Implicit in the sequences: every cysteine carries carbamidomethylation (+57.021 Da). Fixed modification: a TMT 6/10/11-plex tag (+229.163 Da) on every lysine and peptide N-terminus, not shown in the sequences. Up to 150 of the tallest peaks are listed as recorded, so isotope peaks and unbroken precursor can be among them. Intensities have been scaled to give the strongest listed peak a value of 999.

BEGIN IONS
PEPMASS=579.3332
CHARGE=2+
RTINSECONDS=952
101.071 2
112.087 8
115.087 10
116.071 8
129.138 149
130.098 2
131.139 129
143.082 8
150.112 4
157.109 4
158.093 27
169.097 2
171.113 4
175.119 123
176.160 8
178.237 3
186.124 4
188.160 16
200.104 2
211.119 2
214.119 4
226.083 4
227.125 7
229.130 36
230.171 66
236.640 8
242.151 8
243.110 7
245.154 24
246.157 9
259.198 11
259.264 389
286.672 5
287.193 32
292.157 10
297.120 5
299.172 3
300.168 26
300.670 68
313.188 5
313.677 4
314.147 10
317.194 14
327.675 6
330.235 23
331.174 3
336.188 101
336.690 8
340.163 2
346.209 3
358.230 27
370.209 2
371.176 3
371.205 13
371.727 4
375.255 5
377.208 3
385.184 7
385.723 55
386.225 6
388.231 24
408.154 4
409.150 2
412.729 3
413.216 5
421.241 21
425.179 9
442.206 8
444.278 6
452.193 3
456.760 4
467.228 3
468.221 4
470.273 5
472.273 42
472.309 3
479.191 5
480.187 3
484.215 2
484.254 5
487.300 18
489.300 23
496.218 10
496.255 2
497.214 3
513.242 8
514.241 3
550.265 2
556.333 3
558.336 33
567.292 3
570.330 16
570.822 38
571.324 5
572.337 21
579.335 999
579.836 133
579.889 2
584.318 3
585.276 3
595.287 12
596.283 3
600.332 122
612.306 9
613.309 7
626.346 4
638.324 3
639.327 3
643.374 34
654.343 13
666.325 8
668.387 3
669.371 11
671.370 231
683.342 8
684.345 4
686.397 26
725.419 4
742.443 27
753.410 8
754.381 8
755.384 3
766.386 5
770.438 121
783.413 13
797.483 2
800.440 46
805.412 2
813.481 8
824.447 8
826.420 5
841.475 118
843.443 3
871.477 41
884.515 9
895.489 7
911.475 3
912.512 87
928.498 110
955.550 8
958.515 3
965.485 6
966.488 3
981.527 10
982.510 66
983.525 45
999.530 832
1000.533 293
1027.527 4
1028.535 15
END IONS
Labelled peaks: imm Q = 101.071 | imm R-NH3 = 112.087 | internal AA-CO = 115.087 | tag reporter = 129.138 | tag reporter = 131.139 | internal AA = 143.082 | y1-H2O = 157.109 | y1-NH3 = 158.093 | internal AV = 171.113 | y1 = 175.119 | internal QA = 200.104 | internal AAA = 214.119 | y2-NH3 = 229.130 | cleaved tag = 230.171 | internal AVA = 242.151 | internal NQ = 243.110 | a1 = 259.198 | b1 = 287.193 | internal QAV = 299.172 | y3-NH3 = 300.168 | internal AVAA = 313.188 | internal ANQ = 314.147 | y3 = 317.194 | a2 = 330.235 | b2 = 358.230 | internal QAVA = 370.209 | y4-NH3 = 371.205 | internal ANQA = 385.184 | y4 = 388.231 | internal NQAV = 413.216 | a3 = 444.278 | y5-NH3 = 470.273 | b3 = 472.273 | y5 = 487.300 | y6 = 558.336 | precursor-H2O(2+) = 570.330 | precursor-NH3(2+) = 570.822 | precursor-NH3(2+) isotope = 571.324 | a4 = 572.337 | precursor(2+) = 579.335 | precursor(2+) isotope = 579.836 | b4 = 600.332 | a5 = 643.374 | b5-NH3 = 654.343 | y7-NH3 = 669.371 | b5 = 671.370 | y7 = 686.397 | a6 = 742.443 | b6-NH3 = 753.410 | b6 = 770.438 | y8-NH3 = 783.413 | y8 = 800.440 | a7 = 813.481 | b7-NH3 = 824.447 | b7 = 841.475 | y9 = 871.477 | a8 = 884.515 | b8-NH3 = 895.489 | b8 = 912.512
First choice: GANQAVAAAR [99%]
Modified residues: only the fixed ones
Molecular formula: C45[13C]4H85N16[15N]O15
Calculated monoisotopic mass: 1156.6516 Da
Matched intensity: 56%
Backbone bonds with an ion: 9 of 9
Protein's organism: Bacillus subtilis

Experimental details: The specimen is from Bacillus subtilis PY79. Sample details: strain: PY79; material: mature spores; extract: high pH reversed-phase peptide fraction; fraction: 3. Digestion enzyme: trypsin. The instrument in this experiment was Orbitrap Fusion.